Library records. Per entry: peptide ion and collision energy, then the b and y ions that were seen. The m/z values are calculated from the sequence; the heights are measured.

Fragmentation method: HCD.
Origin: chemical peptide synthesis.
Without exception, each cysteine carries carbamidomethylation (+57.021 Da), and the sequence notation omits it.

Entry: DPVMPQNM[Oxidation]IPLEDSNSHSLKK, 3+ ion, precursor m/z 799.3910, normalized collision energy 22
<peaks>
1784.783;2 "b16"
1354.696;49 "y12"
1144.559;9 "y10"
1125.530;5 "b20++"
1092.543;34 "y19++"
1061.483;3 "b19++"
1043.009;230 "y18++"
1042.470;19 "b9"
1015.517;7 "y9"
1004.941;3 "b18++"
977.489;999 "y17++"
928.962;14 "y16++"
900.490;11 "y8"
864.933;24 "y15++"
807.911;6 "y14++"
782.350;7 "b7"
734.394;10 "y13++"
699.415;3 "y6"
677.852;51 "y12++"
668.307;4 "b6"
629.325;2 "y11++"
612.383;3 "y5"
572.783;2 "y10++"
540.249;5 "b5"
508.262;7 "y9++"
475.324;6 "y4"
450.749;7 "y8++"
443.196;216 "b4"
388.292;2 "y3"
312.155;339 "b3"
275.208;7 "y2"
213.087;35 "b2"
147.113;7 "y1"
</peaks>

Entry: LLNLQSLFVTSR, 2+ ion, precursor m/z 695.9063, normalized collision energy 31
<peaks>
1277.721;32 "y11"
1164.637;599 "y10"
1050.594;404 "y9"
937.510;951 "y8"
809.452;999 "y7"
722.420;262 "y6"
669.393;17 "b6"
639.364;9 "y11++"
609.336;386 "y5"
582.822;9 "y10++"
582.361;19 "b5"
525.801;8 "y9++"
462.267;186 "y4"
454.302;106 "b4"
363.199;206 "y3"
341.218;655 "b3"
262.151;79 "y2"
227.175;363 "b2"
175.119;63 "y1"
</peaks>

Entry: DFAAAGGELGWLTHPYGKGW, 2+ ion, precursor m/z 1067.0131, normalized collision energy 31
<peaks>
1657.812;27 "y15"
1414.727;84 "y12"
1301.643;321 "y11"
1244.621;90 "y10"
1075.484;59 "b11"
1058.542;249 "y9"
964.968;32 "b19++"
945.458;224 "y8"
936.457;43 "b18++"
935.965;100 "y18++"
900.447;90 "y17++"
889.405;48 "b10"
864.928;120 "y16++"
844.410;203 "y7"
832.384;63 "b9"
829.410;105 "y15++"
800.899;39 "y14++"
719.299;135 "b8"
707.867;34 "y12++"
707.351;816 "y6"
610.298;89 "y5"
590.257;84 "b7"
533.235;79 "b6"
476.214;176 "b5"
447.235;199 "y4"
405.177;506 "b4"
390.214;88 "y3"
334.140;999 "b3"
263.103;559 "b2"
</peaks>